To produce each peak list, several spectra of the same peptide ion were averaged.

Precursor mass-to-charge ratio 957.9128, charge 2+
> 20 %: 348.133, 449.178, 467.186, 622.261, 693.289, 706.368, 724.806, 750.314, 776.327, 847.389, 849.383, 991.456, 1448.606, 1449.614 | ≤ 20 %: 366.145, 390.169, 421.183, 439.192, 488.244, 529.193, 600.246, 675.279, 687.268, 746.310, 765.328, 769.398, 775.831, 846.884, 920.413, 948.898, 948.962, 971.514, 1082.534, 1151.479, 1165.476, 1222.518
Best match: FSMTPEAC[Carbamidomethyl]AAVGAMTHSF (confidence 0.99)
Calculated monoisotopic mass: 1913.8110 Da
Share of listed intensity explained: 75%
Bond coverage: 11 of 17
Order not shown by the fragments: F1-M3, P5-E6, M14-T15, H16-F18
Fragment matches: y(14)++ at 724.806, b(4) at 467.186, y(7) at 750.314, y(8) at 849.383, y(14) 13C at 1449.614, y(14) at 1448.606, y(10) at 991.456, b(6) at 693.289, b(4)-H2O at 449.178, b(3)-H2O at 348.133, y(5) at 622.261, y(9) at 920.413, prec-H2O++ at 948.898, a(4) at 439.192, y(11) at 1151.479, b(3) at 366.145, b(7)-H2O at 746.310, internal PEAC[Carbamidomethyl]A at 529.193, b(11) at 1165.476, b(12) at 1222.518, b(6)-H2O at 675.279, y(3) at 390.169

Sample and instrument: Species: Zea mays. The peptide ions were fragmented by CID.